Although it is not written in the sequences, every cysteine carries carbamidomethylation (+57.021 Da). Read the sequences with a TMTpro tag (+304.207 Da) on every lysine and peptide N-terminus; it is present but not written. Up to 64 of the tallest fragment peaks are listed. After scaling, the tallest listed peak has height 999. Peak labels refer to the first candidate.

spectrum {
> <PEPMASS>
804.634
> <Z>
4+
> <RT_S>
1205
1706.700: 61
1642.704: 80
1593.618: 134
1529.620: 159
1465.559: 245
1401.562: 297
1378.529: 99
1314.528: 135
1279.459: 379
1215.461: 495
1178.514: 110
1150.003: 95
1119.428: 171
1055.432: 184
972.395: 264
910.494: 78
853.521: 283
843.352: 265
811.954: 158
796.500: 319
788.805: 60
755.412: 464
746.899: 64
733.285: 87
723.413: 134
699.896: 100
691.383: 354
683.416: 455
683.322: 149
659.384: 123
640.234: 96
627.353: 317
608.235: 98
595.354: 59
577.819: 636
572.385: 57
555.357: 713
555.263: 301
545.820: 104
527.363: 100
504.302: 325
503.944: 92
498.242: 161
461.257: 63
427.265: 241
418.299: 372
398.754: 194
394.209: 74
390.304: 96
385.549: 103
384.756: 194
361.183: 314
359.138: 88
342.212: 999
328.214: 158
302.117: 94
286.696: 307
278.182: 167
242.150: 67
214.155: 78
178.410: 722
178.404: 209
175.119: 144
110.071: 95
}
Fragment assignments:
y1 +R 175.119
y3 +GE 361.183
y4 +H 498.242
y5 +G 555.263
y6 +Q 683.322
y7 +C 843.352
y8 +E 972.395
y9 +M(+15.99) 1119.428
y10 +C 1279.459
y10(2+) 640.234
y11 +V 1378.529
y12 +S 1465.559
y12(2+) 733.285
y13 +Q 1593.618
y14 +I 1706.700
b1 +I 418.299
b2 +H 555.357
b2(2+) 278.182
b3 +Q 683.416
b3(2+) 342.212
b4 +I 796.500
b4(2+) 398.754
b5 +G 853.521
b5(2+) 427.265
b7(2+) +PG 504.302
b8(2+) +M(+15.99) 577.819
b9(2+) +V 627.353
b10(2+) +Q 691.383
b11(2+) +Q 755.412
b12(2+) +I 811.954
y9-64 1055.432
y10-64 1215.461
y10-64(2+) 608.235
y11-64 1314.528
y12-64 1401.562
y13-64 1529.620
y13-17(2+) 788.805
y14-64 1642.704
b11-17(2+) 746.899
b14-18(2+) 910.494
a1 390.304
a2 527.363
QI-28 internal 214.155
QI internal 242.150
PGM(+15.99) internal 302.117
GPGM(+15.99) internal 359.138
imm H 110.071
Putative peptide: IHQIGPGM(+15.99)VQQIQSVCM(+15.99)ECQGHGER (99%)
Bonds covered: 22 of 24
Species: Homo sapiens
Measured neutral mass: 3214.507 Da
Order not fixed by the main ion series: P6-G7, G23-E24

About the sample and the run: The sample was obtained from Homo sapiens. The sample: strain: HCT116; material: cell lysate; extract: soluble fraction after 48-58 °C heat gradient; multiplexed treatments: water control, O-acetyl-ADP-ribose, ADP-ribose, nicotinamide, NAD, AMP (1 mM each). The peptides result from digestion with trypsin. Instrument: Orbitrap Fusion Lumos; fragmentation: HCD.